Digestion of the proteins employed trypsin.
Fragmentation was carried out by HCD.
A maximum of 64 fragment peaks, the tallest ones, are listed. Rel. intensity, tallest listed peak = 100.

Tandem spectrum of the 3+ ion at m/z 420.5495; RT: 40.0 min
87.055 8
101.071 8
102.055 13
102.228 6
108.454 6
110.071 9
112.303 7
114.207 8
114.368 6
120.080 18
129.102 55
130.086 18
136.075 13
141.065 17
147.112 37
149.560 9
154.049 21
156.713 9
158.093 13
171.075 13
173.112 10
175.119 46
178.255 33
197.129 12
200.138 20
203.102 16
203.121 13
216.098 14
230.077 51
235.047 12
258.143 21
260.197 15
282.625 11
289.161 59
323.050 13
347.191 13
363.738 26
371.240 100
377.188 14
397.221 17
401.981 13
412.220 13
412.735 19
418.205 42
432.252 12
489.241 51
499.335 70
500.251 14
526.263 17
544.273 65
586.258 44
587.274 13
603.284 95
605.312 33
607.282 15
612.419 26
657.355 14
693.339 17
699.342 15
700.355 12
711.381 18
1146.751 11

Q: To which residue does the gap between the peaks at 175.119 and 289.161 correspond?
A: The observed gap, 114.042, agrees with the residue mass of asparagine (N), 114.043.

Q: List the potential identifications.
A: KANTEINAENR
Certainty: confident, 99%

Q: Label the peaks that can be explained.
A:
87.06  imm(N)
102.06  imm(E)
158.09  y1-NH3
175.12  y1
200.14  b2
289.16  y2
397.22  b4-H2O
418.21  y3
489.24  y4
526.26  b5-H2O
544.27  b5
586.26  y5-NH3
603.28  y5
657.36  b6
699.34  y6-NH3

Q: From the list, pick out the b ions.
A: b2, b5 and b6.

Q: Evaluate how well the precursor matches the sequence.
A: Calculation gives m/z 420.5495, hence an error of +0.1 ppm.